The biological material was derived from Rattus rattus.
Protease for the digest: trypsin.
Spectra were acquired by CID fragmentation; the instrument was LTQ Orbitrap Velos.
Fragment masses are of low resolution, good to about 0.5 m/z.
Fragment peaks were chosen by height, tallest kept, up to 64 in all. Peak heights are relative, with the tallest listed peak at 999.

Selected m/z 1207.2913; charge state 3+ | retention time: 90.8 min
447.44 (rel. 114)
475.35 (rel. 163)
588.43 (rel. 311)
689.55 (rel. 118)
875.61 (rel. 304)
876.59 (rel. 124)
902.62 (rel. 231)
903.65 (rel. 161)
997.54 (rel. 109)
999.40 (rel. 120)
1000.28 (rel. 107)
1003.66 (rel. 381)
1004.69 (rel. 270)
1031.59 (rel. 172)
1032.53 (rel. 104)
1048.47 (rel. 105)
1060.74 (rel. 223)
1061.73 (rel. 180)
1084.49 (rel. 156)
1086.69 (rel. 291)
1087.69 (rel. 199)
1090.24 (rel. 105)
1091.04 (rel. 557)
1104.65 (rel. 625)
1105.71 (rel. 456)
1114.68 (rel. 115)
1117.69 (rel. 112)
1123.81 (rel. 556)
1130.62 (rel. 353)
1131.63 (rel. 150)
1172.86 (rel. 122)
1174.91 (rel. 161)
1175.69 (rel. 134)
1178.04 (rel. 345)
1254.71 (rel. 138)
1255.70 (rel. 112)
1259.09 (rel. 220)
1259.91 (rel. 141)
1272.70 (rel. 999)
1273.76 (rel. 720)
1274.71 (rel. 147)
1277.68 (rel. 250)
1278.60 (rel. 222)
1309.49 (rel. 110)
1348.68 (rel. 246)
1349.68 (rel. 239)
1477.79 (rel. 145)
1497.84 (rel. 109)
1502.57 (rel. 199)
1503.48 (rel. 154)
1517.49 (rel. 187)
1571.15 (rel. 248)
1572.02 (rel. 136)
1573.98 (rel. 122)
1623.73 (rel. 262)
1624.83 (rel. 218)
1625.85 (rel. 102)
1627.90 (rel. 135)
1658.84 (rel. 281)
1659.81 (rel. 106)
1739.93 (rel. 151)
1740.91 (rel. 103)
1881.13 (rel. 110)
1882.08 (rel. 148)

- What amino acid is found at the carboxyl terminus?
  Alanine, symbol A.

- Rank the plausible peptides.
  [iTRAQ8plex]-GLLTGEQTPAPQELGSLFQAFVEREHQVYA 0.99

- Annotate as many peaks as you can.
  447.44  a2
475.35  b2
588.43  b3
689.55  b4
875.61  b6
876.59  b6 iso1
902.62  y7
903.65  y7 iso1
997.54  y17²⁺
999.40  b17²⁺
1003.66  b7
1004.69  b7 iso1
1031.59  y8
1032.53  y8 iso1
1086.69  b8-H2O
1087.69  b8-H2O iso1
1104.65  b8
1105.71  b8 iso1
1130.62  y9
1131.63  y9 iso1
1174.91  y20²⁺
1178.04  b29³⁺
1254.71  b10-H2O
1259.09  y22²⁺
1272.70  b10
1273.76  b10 iso1
1277.68  y10
1278.60  y10 iso1
1309.49  y23²⁺
1348.68  y11
1349.68  y11 iso1
1497.84  b12
1502.57  b25²⁺
1571.15  b26²⁺
1623.73  y13
1624.83  y13 iso1
1739.93  b14
1740.91  b14 iso1

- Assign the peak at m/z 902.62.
  m/z 902.62 represents y7, namely the last 7 residues (REHQVYA), charge 1+.

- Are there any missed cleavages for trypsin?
  The enzyme failed to cut after R24, giving a count of 1.